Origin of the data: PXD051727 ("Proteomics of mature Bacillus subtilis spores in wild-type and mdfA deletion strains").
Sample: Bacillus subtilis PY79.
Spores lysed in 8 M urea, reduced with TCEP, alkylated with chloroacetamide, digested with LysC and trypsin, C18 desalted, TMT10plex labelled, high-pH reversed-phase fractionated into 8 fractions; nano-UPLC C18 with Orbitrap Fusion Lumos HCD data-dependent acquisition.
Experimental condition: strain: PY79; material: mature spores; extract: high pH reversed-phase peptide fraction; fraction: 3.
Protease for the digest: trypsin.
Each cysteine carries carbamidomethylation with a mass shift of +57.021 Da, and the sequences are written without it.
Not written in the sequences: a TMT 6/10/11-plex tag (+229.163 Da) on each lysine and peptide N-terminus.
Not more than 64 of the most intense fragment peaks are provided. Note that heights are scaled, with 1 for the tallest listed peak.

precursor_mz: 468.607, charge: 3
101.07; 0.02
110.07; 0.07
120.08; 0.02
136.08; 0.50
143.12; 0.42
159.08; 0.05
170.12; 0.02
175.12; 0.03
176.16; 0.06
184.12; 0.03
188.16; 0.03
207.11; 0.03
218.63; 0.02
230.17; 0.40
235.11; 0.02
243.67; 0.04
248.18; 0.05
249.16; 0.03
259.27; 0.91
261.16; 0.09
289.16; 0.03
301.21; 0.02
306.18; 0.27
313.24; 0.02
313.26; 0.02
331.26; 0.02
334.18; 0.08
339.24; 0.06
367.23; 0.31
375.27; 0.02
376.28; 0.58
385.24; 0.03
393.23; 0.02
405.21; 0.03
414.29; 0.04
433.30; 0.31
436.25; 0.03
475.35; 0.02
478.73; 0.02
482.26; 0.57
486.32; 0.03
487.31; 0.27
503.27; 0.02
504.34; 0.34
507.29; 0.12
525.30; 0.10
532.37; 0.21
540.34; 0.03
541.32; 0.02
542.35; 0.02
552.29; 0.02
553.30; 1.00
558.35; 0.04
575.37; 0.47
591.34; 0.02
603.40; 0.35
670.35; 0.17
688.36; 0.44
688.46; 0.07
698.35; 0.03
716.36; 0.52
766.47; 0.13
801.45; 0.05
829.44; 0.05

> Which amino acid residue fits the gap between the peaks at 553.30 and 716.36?
The residue mass of tyrosine (Y) is 163.06, which matches the gap of 163.06.

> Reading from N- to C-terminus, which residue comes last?
K, that is, lysine.

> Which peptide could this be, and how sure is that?
HN[+0.9840]AYLAQK - confident, 99%

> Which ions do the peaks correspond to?
101.07 -> Imm-Q, 110.07 -> Imm-H, 136.08 -> Imm-Y, 184.12 -> b1^2+, 207.11 -> int. AY-CO, 230.17 -> intact tag, 235.11 -> int. AY, 339.24 -> a1, 367.23 -> b1, 376.28 -> y1, 482.26 -> b2, 486.32 -> y2-H2O, 487.31 -> y2-NH3, 504.34 -> y2, 525.30 -> a3, 553.30 -> b3, 558.35 -> y3-NH3, 575.37 -> y3, 688.36 -> a4, 688.46 -> y4, 698.35 -> b4-H2O, 716.36 -> b4, 801.45 -> a5, 829.44 -> b5